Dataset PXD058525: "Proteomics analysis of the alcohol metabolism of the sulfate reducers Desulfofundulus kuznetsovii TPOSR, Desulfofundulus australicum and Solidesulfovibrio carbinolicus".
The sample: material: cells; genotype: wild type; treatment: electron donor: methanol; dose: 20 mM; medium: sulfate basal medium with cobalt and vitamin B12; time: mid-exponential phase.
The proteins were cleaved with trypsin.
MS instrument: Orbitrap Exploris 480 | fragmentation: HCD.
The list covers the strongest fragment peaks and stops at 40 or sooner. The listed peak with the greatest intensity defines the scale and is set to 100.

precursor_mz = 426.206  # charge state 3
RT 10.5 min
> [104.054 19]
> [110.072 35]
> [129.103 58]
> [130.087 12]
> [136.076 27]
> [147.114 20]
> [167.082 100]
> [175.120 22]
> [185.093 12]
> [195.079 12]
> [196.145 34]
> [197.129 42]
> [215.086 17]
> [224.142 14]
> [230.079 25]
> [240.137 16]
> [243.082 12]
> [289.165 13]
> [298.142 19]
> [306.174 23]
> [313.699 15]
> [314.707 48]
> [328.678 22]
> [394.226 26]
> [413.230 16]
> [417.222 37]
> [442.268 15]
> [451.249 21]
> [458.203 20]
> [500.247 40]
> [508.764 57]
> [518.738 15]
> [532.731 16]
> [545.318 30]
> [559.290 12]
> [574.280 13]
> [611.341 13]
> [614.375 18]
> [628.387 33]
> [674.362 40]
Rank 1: EMDNLEKQNR 0.99
Elemental formula: C50H85N17O20S
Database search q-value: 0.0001
Precursor neutral mass: 1275.596 Da
Explained peaks: 175.120 -> y1+ +R, 289.165 -> y2+ +N, 417.222 -> y3+ +Q, 545.318 -> y4+ +K, 674.362 -> y5+ +E, 394.226 -> y6++ +L, 451.249 -> y7++ +N, 508.764 -> y8++ +D, 574.280 -> y9++ +M, 328.678 -> y5-H2O++, 500.247 -> y8-NH3++, 243.082 -> b2-H2O+, 104.054 -> M immonium